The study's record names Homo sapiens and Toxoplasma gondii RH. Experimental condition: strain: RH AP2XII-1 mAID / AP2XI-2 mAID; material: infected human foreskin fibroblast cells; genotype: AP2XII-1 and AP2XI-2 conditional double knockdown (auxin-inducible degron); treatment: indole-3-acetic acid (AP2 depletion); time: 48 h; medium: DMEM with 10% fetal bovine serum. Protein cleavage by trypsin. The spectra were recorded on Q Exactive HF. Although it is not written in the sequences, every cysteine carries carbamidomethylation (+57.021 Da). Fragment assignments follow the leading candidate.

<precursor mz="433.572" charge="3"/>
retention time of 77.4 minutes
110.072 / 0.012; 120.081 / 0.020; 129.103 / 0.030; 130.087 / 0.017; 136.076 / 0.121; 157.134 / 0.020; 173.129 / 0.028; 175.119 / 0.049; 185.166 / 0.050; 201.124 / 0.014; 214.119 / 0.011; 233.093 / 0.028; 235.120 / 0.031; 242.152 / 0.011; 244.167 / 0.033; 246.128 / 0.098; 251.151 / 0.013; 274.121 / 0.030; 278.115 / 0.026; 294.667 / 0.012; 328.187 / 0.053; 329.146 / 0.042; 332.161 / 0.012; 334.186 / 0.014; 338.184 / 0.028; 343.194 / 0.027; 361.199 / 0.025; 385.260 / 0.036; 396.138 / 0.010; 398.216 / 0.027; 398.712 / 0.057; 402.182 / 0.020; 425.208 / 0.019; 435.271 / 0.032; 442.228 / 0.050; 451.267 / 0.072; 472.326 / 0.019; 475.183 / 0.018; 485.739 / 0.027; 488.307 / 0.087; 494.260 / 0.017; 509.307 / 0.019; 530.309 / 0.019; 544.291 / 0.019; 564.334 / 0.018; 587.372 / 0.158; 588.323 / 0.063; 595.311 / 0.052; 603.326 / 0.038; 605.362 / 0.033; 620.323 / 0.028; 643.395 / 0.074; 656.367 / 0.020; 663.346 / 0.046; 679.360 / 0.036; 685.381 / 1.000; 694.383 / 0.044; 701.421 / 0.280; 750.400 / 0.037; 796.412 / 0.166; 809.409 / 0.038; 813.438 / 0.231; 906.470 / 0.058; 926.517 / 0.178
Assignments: y1 = 175.119, y2 = 338.184, y3 = 451.267, y4 = 588.323, y4++ = 294.667, y5 = 685.381, y5++ = 343.194, y6 = 813.438, y7 = 926.517, y6-NH3 = 796.412, y6-NH3++ = 398.712, a2 = 185.166, internal-PH = 235.120, internal-LQ = 242.152, internal-CL-CO = 246.128, internal-HL = 251.151, internal-CL = 274.121, internal-CLQ = 402.182, immonium H = 110.072, immonium Y = 136.076
Putative peptide: LVCLQPHLYR
How sure: 90%
Runners-up: none in contention
PTMs: only the fixed ones
Calculated mass: 1297.6965 Da
Explained intensity: 57%
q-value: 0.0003
Protein match: Ubiquitin carboxyl-terminal hydrolase family 2 protein (BN1205_083190, V4ZIR0)
Protein positions: 1256-1265
Neutral mass: 1297.694 Da
Order not shown by the fragments: L1-C3